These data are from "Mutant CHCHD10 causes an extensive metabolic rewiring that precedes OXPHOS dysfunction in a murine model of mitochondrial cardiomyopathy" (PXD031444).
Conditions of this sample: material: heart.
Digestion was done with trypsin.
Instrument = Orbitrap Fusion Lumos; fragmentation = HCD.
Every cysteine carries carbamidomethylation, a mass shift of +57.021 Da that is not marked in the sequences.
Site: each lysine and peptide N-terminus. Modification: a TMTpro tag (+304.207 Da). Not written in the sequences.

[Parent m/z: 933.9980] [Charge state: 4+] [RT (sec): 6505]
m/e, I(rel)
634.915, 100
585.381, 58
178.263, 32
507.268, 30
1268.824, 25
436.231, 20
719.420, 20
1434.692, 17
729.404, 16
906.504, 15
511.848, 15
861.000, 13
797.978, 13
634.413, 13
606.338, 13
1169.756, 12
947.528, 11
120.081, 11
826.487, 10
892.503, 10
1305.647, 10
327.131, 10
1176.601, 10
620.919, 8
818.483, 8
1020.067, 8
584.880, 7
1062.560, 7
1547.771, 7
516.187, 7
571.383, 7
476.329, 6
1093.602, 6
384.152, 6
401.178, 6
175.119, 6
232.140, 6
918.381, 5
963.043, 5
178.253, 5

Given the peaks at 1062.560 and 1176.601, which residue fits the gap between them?
Measured gap 114.041 versus residue mass 114.043: a match to asparagine (N).

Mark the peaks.
120.081 (imm F), 175.119 (y1), 232.140 (y2), 327.131 (int(PND)), 384.152 (int(PNDG)), 436.231 (y4), 476.329 (b3++), 507.268 (y5), 511.848 (b4++), 585.381 (b5++), 606.338 (y6), 634.915 (b6++), 719.420 (y7), 797.978 (b9++), 818.483 (y8), 826.487 (b10++), 906.504 (b11++), 947.528 (y9), 963.043 (b12++), 1020.067 (b13++), 1062.560 (y10), 1093.602 (b14++), 1169.756 (b5), 1176.601 (y11), 1268.824 (b6), 1305.647 (y12), 1434.692 (y13), 1547.771 (y14)

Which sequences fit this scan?
#1 KITAFVPNDGCLNFIEENDEVLVAGFGR 99%

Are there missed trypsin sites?
1 (after K1).

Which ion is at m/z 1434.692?
That's y13 at m/z 1434.692, in other words the last 13 residues (EENDEVLVAGFGR), charge 1+.

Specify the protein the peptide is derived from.
Small ribosomal subunit protein uS12 (Rps23, P62267), residues 80 to 107.